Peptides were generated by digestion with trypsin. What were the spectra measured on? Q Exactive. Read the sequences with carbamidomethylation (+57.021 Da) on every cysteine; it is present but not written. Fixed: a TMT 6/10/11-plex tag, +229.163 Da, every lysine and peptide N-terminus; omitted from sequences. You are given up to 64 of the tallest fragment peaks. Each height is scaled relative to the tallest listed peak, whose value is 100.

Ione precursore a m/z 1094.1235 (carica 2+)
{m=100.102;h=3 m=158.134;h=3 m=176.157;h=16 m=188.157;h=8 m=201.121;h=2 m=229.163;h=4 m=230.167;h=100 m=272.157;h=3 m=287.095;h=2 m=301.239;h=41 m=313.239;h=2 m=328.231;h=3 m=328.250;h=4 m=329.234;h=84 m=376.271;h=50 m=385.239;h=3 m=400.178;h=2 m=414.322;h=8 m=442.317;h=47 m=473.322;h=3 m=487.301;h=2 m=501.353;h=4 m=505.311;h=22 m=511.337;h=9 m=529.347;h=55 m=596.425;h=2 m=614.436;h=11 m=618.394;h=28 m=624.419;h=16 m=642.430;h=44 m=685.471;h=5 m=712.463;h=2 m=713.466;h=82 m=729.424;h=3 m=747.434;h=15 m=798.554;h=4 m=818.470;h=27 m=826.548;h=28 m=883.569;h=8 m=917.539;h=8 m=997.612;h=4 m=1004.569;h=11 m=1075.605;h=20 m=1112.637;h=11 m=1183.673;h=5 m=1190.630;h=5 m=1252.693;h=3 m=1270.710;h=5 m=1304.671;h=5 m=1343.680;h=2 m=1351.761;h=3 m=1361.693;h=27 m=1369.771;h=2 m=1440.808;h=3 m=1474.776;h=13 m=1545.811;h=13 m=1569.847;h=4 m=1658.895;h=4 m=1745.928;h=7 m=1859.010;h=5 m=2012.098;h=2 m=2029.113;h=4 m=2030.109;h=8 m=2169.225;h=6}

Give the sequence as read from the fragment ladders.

The neutral mass is 2186.232 Da for the 2+ precursor at m/z 1094.1235.

Starting from water plus a proton (19.018), the y series reads from the C-terminus:
y1 376.271: +357.253 = K(+229.16)
y2 505.311: +129.040 = E
y3 618.394: +113.083 = L/I
y4 747.434: +129.040 = E
y5 818.470: +71.036 = A
y6 917.539: +99.069 = V
y7 1004.569: +87.030 = S
y8 1075.605: +71.036 = A
y9 1190.630: +115.025 = D
y10 1304.671: +114.041 = N
y11 1361.693: +57.022 = G
y12 1474.776: +113.083 = L/I
y13 1545.811: +71.035 = A
y14 1658.895: +113.084 = L/I
y15 1745.928: +87.033 = S
y16 1859.010: +113.082 = L/I
From the end of the y ladder to the whole peptide (MH+): 328.23 = V with the terminal +229.16

The b series goes from the N-terminus, and its starting value is a proton (1.007):
b1 329.234: +328.227 = V with the terminal +229.16
b2 442.317: +113.083 = L/I
b3 529.347: +87.030 = S
b4 642.430: +113.083 = L/I
b5 713.466: +71.036 = A
b6 826.548: +113.082 = L/I
b7 883.569: +57.021 = G
b8 997.612: +114.043 = N
b9 1112.637: +115.025 = D
b10 1183.673: +71.036 = A
b11 1270.710: +87.037 = S
b12 1369.771: +99.061 = V
b13 1440.808: +71.037 = A
b14 1569.847: +129.039 = E
From the last b ion to the whole peptide (MH+, less water): 599.38 = a gap of unknown composition

With a calculated mass of 2186.256 Da, VISLAIGNDASVAELEK is the matched peptide. The masses do not tell L from I, so that choice is not read from the ladders.

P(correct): 90%
Ion assignments: 201.121 [internal-IS]; 230.167 [cleaved tag]; 272.157 [internal-SLA]; 287.095 [internal-GND]; 301.239 [a1]; 329.234 [b1]; 376.271 [y1]; 385.239 [internal-ISLA]; 400.178 [internal-IGND]; 414.322 [a2]; 442.317 [b2]; 487.301 [y2-H2O]; 501.353 [a3]; 505.311 [y2]; 511.337 [b3-H2O]; 529.347 [b3]; 614.436 [a4]; 618.394 [y3]; 624.419 [b4-H2O]; 642.430 [b4]; 685.471 [a5]; 713.466 [b5]; 729.424 [y4-H2O]; 747.434 [y4]; 798.554 [a6]; 818.470 [y5]; 826.548 [b6]; 883.569 [b7]; 917.539 [y6]; 997.612 [b8]; 1004.569 [y7]; 1075.605 [y8]; 1112.637 [b9]; 1183.673 [b10]; 1190.630 [y9]; 1252.693 [b11-H2O]; 1270.710 [b11]; 1304.671 [y10]; 1343.680 [y11-H2O]; 1351.761 [b12-H2O]; 1361.693 [y11]; 1369.771 [b12]; 1440.808 [b13]; 1474.776 [y12]; 1545.811 [y13]; 1569.847 [b14]; 1658.895 [y14]; 1745.928 [y15]; 1859.010 [y16]